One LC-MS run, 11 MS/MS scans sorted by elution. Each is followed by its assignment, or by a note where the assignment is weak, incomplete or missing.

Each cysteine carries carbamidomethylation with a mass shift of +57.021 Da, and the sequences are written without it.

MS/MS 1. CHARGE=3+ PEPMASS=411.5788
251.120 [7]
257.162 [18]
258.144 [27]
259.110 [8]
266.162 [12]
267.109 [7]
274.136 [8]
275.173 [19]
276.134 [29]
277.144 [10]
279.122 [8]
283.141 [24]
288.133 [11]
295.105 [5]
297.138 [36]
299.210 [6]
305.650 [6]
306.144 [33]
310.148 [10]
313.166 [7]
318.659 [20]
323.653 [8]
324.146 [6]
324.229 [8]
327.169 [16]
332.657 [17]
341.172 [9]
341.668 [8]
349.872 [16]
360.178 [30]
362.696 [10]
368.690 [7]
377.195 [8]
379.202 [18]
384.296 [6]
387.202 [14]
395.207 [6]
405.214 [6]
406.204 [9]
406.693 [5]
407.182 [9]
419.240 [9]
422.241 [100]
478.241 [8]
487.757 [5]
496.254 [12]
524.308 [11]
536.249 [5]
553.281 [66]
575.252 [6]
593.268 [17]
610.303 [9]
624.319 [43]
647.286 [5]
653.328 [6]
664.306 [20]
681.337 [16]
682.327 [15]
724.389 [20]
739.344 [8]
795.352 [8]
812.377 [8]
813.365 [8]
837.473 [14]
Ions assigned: y6++ (313.166), y7 +V (724.389), y7++ (362.696), y8 +I (837.473), y8++ (419.240), y10++ +PL (524.308), y10+++ (349.872)
Best candidate: GKPLIVGGHAQR
Probability: 0.90
Not ruled out: none close
Mods: none
Mass error: -0.3 ppm
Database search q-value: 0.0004
Residues the ladder does not order: G1-K2, P3-L4, G7-R12
Likely interfering peptide: KHETNAMFQK, 3+, precursor 411.87. Ions: b2 (266.162), y2 (275.173), b3 (395.207), y3 (422.241), b4 (496.254), y4 (553.281), y5 (624.319), b6 (681.337), b7 (812.377)

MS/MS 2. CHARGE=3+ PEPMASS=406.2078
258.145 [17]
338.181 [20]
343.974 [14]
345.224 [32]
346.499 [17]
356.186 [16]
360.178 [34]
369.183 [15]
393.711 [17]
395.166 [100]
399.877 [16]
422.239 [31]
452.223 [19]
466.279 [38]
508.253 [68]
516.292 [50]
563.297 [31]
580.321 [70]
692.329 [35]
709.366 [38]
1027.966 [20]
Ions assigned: y3 +YRK (466.279), y4 +N (580.321), y5 +E (709.366), b4 (395.166), b5 +L (508.253), y4-NH3 (563.297)
Best candidate: HAADLENYRK
Probability: 0.90
Not ruled out: none close
Mods: none
Mass error: +1.6 ppm
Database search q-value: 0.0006
Residues the ladder does not order: H1-D4, Y8-K10

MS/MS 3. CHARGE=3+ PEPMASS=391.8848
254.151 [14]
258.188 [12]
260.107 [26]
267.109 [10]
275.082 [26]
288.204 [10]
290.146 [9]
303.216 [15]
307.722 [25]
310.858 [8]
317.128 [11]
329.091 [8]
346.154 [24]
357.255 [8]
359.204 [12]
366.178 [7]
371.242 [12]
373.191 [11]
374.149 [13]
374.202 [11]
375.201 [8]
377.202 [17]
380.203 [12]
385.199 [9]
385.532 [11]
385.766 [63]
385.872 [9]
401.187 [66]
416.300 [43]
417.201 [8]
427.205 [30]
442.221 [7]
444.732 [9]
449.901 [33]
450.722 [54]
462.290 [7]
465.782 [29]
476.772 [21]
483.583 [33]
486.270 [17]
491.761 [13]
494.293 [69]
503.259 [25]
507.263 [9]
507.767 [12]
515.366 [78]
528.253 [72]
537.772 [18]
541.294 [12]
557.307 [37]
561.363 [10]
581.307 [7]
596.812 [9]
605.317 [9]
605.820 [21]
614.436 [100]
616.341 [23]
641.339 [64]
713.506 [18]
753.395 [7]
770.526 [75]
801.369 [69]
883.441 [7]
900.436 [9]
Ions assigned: y2 +KR (303.216), y3 +L (416.300), y4 +V (515.366), y4++ (258.188), y5 +V (614.436), y5++ (307.722), y6 +V (713.506), y6++ (357.255), y7 +G (770.526), y7++ (385.766), y8++ +C (465.782), y8+++ (310.858), y9++ +G (494.293), b10-NH3++ (491.761), int GCG (275.082), int CGV (317.128), int GCGV (374.149)
Best candidate: GEGCGVVVLKR
Probability: 0.99
Not ruled out: none close
Mods: only the fixed ones
Mass error: -0.9 ppm
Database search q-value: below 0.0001
Residues the ladder does not order: G1-E2, K10-R11
Likely interfering peptide: GTIVCITHDR, 3+, precursor 391.20. Ions: y2 (290.146), y3 (427.205), y4 (528.253), y5 (641.339), y6 (801.369), y7 (900.436)

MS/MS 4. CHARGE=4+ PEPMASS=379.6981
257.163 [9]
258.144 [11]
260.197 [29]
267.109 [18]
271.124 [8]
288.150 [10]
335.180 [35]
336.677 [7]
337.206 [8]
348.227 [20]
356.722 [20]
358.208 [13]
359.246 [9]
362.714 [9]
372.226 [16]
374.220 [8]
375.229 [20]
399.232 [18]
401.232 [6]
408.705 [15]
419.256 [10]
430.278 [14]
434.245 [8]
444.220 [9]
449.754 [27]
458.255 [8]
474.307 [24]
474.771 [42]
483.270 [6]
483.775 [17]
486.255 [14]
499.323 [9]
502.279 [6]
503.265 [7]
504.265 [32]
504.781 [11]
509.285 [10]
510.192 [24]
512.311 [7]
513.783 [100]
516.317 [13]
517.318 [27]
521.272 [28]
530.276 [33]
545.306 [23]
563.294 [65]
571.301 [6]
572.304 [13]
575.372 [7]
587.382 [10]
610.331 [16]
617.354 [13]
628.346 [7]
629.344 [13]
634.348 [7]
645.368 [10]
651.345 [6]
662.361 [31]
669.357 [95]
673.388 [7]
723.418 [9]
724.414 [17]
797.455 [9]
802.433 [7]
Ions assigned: y3 +GMK (335.180), y4 +V (434.245), y5 +H (571.301), y6++ +T (336.677), y8++ +GS (408.705), y9++ +A (444.220), b2 +MR (288.150), b3 +I (401.232), b4 +E (530.276), b5 +V (629.344), b2-NH3 (271.124), a4 (502.279)
Best candidate: MRIEVAGSTHVGMK
Probability: 0.90
Not ruled out: none close
Mods: none
Mass error: -4.3 ppm
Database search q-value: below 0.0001
Residues the ladder does not order: M1-R2, G7-S8, G12-K14
Likely interfering peptide: AVELLTHGPAK, 3+, precursor 379.22. Ions: y4 (372.226), y5 (509.285), y6 (610.331), y7 (723.418)

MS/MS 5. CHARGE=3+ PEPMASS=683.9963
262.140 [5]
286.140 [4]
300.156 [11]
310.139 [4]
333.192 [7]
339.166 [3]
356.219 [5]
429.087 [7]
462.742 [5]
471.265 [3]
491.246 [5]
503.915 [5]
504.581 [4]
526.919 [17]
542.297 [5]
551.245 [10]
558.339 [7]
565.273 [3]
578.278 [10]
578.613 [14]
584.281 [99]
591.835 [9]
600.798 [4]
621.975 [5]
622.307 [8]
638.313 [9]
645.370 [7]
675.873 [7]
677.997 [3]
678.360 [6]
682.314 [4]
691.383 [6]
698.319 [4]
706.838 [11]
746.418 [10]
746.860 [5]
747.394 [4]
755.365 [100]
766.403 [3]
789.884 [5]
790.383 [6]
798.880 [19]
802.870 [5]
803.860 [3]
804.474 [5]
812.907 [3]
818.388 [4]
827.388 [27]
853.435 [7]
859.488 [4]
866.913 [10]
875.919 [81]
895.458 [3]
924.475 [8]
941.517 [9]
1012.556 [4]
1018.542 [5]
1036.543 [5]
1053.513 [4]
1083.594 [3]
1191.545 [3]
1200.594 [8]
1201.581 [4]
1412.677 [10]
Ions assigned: y2 +DK (262.140), y4 +TQ (491.246), y6 +KF (766.403), y7 +S (853.435), y8 +A (924.475), y8++ (462.742), y9 +E (1053.513), y10 +F (1200.594), y10++ (600.798), y13++ +PPD (755.365), y14++ +S (798.880), y15++ +G (827.388), y16++ +P (875.919), y16+++ (584.281), y17+++ +L (621.975), b3 +GEL (300.156), b7 (638.313), b14 (1412.677), b14++ (706.838), y13-NH3++ (746.860), y14-H2O++ (789.884), y15-H2O++ (818.388), y16-H2O++ (866.913), b14-NH3++ (698.319), precursor-H2O+++ (677.997), int PPD (310.139), int PGSP (339.166), int PGSPPD (551.245), y17+++ 13C (622.307), y14-H2O++ 13C (790.383)
Best candidate: GELPGSPPDFEASKFTQDK
Probability: 0.99
Not ruled out: none close
Mods: none
Mass error: -1.0 ppm
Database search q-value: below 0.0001
Residues the ladder does not order: G1-E2, P8-D9, T16-Q17, D18-K19
Likely interfering peptide: ADVAAHITGTVWK, 2+, precursor 684.87. Ions: b3 (286.140), y2 (333.192), b6 (565.273), b7 (678.360), y8 (941.517), y9 (1012.556), b11 (1036.543), y10 (1083.594)

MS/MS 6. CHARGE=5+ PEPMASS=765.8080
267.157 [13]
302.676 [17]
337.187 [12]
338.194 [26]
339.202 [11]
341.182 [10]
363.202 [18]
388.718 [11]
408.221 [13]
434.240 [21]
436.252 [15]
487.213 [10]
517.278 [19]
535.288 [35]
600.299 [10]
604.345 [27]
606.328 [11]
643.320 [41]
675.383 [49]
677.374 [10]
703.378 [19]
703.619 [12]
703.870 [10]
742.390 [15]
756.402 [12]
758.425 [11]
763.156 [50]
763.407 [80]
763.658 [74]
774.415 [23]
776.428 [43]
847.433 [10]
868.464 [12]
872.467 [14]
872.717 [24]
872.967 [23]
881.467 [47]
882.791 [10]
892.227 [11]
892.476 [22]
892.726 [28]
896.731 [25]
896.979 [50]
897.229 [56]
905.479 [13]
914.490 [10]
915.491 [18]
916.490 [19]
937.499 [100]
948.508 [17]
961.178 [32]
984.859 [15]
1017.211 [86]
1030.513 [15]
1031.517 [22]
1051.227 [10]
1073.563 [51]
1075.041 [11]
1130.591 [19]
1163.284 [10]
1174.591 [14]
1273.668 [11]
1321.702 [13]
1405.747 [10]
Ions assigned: y5 (643.320), y6 +V (742.390), y10 (1174.591), y11 +V (1273.668), y19++ (1073.563), y24++ (1321.702), y24+++ (881.467), y26++ +PA (1405.747), y26+++ (937.499), y27+++ +A (961.178), y28+++ +A (984.859), y29+++ +P (1017.211), y33+++ (1130.591), b4 (339.202), b5 +P (436.252), b7 +PA (604.345), b8 +A (675.383), b9 +T (776.428), b36+++ (1163.284), b9-H2O (758.425), int AAPP (337.187), int PAAT (341.182), int APPP (363.202), int PPPAA (434.240), int PPPAAT (535.288)
Best candidate: VAAPPPAATPAAPAPAAEKPVEKPGHQVTSPFVGTFYR
Probability: 0.90
Not ruled out: none close
Mods: none
Mass error: -0.4 ppm
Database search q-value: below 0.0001
Residues the ladder does not order: V1-P4, P6-A7, P13-A14, P15-K19, P20-Q27, T29-F32, G34-F36, Y37-R38

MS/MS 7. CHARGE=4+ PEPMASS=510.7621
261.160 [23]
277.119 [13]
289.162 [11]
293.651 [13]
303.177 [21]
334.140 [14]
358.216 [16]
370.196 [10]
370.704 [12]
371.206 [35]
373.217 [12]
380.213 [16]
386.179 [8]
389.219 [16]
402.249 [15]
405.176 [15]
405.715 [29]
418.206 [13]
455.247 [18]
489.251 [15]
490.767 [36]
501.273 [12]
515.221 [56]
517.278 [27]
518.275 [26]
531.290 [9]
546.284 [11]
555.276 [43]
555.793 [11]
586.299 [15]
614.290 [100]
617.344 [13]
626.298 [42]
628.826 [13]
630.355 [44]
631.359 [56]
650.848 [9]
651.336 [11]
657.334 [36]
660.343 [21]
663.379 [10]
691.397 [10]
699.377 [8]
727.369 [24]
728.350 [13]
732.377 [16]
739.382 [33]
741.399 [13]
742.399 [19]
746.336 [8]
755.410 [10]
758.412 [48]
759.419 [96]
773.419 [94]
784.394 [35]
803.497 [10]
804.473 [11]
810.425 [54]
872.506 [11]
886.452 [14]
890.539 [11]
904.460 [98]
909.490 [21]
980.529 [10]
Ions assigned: y3 +GAR (303.177), y4 +D (418.206), y6 +AH (626.298), y7 +L (739.382), y7++ (370.196), y8 +A (810.425), y8++ (405.715), y9 +V (909.490), y9++ (455.247), y10 +A (980.529), y10++ (490.767), y12++ +FE (628.826), y13++ +G (657.334), b4 (386.179), b5 +E (515.221), b6 +V (614.290), b7 +L (727.369), b8 +G (784.394), b13++ (651.336), y11-H2O++ (546.284), a7 (699.377), int GFE (334.140), int GFEA (405.176)
Best candidate: GRGDEVLGFEAVALAHDGAR
Probability: 0.99
Not ruled out: none close
Mods: none
Mass error: +0.4 ppm
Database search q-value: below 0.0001
Residues the ladder does not order: G1-D4, F9-E10, A15-H16, G18-R20
Likely interfering peptide: FLQLDLNR, 2+, precursor 509.79. Ions: b2 (261.160), y2 (289.162), b3 (389.219), y3 (402.249), y5 (630.355), y6 (758.412)

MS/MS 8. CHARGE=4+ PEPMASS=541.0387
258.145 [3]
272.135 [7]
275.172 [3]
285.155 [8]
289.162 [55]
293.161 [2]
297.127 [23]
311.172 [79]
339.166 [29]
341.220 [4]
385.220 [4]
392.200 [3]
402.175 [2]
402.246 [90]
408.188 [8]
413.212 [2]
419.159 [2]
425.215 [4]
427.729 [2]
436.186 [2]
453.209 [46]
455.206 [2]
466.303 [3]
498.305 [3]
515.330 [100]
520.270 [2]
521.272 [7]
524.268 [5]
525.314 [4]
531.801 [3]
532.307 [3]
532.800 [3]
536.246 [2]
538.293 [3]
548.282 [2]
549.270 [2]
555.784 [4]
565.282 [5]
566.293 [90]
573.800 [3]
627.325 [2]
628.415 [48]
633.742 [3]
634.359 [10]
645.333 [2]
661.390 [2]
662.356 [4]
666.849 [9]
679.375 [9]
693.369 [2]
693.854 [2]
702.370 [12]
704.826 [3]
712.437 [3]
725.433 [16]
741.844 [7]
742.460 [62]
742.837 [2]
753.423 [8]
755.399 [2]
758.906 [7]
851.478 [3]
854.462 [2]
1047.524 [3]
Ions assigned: y2 +QK (275.172), y8 (1047.524), y8++ (524.268), y9++ +V (573.800), y11++ +SV (666.849), y12++ +A (702.370), y13++ +L (758.906), b6 (645.333), y2-NH3 (258.145), y9-NH3++ (565.282), y12-H2O++ (693.369), y12-NH3++ (693.854), b6-H2O (627.325)
Best candidate: LSEMALLASVVHTYQKDQK
Probability: 0.90
Not ruled out: none close
Mods: none
Mass error: +0.4 ppm
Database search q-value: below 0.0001
Residues the ladder does not order: L1-L6, S9-V10, H12-D17, Q18-K19

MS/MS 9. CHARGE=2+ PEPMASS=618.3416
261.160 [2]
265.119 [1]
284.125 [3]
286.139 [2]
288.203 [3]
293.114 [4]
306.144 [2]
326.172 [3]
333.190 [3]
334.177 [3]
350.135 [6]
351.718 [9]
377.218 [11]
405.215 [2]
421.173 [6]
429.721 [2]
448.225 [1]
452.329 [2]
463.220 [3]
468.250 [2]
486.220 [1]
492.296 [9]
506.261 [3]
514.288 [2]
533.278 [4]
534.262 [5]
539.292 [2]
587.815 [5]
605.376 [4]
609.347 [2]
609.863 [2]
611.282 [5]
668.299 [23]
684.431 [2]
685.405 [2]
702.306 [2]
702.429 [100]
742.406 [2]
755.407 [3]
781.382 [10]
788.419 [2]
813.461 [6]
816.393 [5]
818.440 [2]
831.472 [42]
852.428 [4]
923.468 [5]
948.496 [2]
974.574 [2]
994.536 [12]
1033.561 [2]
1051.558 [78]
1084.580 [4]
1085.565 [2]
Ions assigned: y2 +LR (288.203), y4 +GF (492.296), y5 +L (605.376), y6 +P (702.429), y6++ (351.718), y7 +E (831.472), y8 +Y (994.536), y9 +G (1051.558), b4 (405.215), b5 +E (534.262), b9 (948.496), y6-NH3 (685.405), y7-H2O (813.461), y9-H2O (1033.561), a4 (377.218), a5 (506.261), precursor-H2O++ (609.347), int FL (261.160), int YE-CO (265.119), int YE (293.114), int LGY (334.177), int GYE (350.135), int LGYE (463.220)
Best candidate: ALGYEPLGFLR
Probability: 0.99
Not ruled out: none close
Mods: none
Mass error: -1.9 ppm
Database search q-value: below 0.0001
Residues the ladder does not order: A1-L2, G8-F9, L10-R11

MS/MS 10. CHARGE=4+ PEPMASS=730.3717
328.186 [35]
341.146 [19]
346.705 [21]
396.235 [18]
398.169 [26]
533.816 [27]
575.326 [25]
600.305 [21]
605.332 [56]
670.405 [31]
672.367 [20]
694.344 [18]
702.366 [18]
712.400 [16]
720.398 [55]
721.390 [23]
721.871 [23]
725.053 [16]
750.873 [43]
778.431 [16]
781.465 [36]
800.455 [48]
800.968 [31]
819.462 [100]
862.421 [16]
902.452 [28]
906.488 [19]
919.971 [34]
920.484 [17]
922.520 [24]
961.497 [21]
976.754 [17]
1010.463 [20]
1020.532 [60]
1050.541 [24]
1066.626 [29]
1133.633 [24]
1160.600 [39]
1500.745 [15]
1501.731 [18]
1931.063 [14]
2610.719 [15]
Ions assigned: y6 (600.305), b6 (720.398), b7 +V (819.462), b12++ (670.405), b14++ +PY (800.455), b16++ +PF (922.520), int PNE (341.146), int PNEG (398.169)
Best candidate: TIKETFVPPVKVPYPFMDNDPNEGAI
Probability: 0.60
Not ruled out: none close

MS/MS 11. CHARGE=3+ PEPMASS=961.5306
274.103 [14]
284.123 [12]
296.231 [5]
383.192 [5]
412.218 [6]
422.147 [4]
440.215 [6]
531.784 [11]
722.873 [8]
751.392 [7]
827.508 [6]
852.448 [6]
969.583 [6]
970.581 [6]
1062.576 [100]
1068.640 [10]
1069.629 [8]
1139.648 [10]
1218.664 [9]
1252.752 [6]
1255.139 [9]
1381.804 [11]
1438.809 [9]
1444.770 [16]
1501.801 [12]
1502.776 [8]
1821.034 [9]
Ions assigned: y7 (852.448), y9 +PL (1062.576), y9++ (531.784), y11 +GV (1218.664), y13 +PE (1444.770), y13++ (722.873), y14 +G (1501.801), y14++ (751.392), b9 (827.508), b11 +AA (969.583), b12 +V (1068.640), b14 +AL (1252.752), b15 +E (1381.804), b16 +G (1438.809), b20 (1821.034), int EGP (284.123), int PEGV (383.192), b11 13C (970.581)
Best candidate: LKVAGASSLAAVALEGPEGVPLYCLAVAR
Probability: 0.90
Not ruled out: none close
Mods: only the fixed ones
Mass error: -1.2 ppm
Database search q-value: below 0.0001
Residues the ladder does not order: L1-L9, A13-L14, P17-E18, G19-V20, P21-L22, Y23-R29

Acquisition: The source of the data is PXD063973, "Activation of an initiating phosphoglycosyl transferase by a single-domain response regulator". Material from Myxococcus xanthus DK 1622 was analysed. Enzyme: trypsin. Fragmentation was carried out by HCD, with Orbitrap Exploris 480 as the instrument.